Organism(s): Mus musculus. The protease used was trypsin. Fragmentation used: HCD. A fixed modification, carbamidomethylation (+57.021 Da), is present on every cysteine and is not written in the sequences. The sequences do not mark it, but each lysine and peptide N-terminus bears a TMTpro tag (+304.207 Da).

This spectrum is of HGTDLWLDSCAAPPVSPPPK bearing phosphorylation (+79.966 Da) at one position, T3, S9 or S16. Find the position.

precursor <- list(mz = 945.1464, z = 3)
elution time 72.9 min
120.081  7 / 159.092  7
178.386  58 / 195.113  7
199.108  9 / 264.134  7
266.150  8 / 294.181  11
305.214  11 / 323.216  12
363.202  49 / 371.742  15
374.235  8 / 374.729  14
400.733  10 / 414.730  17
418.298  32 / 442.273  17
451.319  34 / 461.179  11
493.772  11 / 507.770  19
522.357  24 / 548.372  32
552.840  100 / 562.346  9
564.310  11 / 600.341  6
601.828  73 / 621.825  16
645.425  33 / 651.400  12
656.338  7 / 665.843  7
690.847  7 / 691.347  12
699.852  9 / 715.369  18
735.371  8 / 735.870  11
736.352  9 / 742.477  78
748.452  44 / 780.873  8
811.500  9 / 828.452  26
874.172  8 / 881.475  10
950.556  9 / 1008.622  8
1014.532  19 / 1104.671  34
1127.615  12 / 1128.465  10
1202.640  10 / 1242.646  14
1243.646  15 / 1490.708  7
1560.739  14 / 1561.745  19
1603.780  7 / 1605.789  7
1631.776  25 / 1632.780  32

The modification is on S16: HGTDLWLDSCAAPPVS[Phospho]PPPK. y(8)^2 at 601.828, b(11) at 1560.739 and b(12) at 1631.776 can be explained by S16 but not by S9. For y(8)^2 at 601.828, b(5) at 828.452 and b(12) at 1631.776, S16 gives a match and placement on T3 gives none.

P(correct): 99%
Fragment ions: immonium W (159.092), int(PP) (195.113), int(APP) (266.150), int(PPV) (294.181), intact tag (305.214), y(3)^2 (323.216), y(4)^2 (371.742), b(5)^2 (414.730), b(1) (442.273), y(1) (451.319), int(PPVS[Phospho]) (461.179), b(6)^2 (507.770), y(2) (548.372), y(8)-H3PO4^2 (552.840), b(7)^2 (564.310), b(3) (600.341), y(8)^2 (601.828), b(8)^2 (621.825), y(3) (645.425), b(9)-H2O^2 (656.338), b(4) (715.369), b(10)-H2O^2 (736.352), y(4) (742.477), b(11)^2 (780.873), y(5)-H3PO4 (811.500), b(5) (828.452), b(6) (1014.532), y(8)-H3PO4 (1104.671), b(7) (1127.615), y(8) (1202.640), b(8) (1242.646), b(8) isotope (1243.646), b(11) (1560.739), b(11) isotope (1561.745), a(12) (1603.780), b(12) (1631.776), b(12) isotope (1632.780)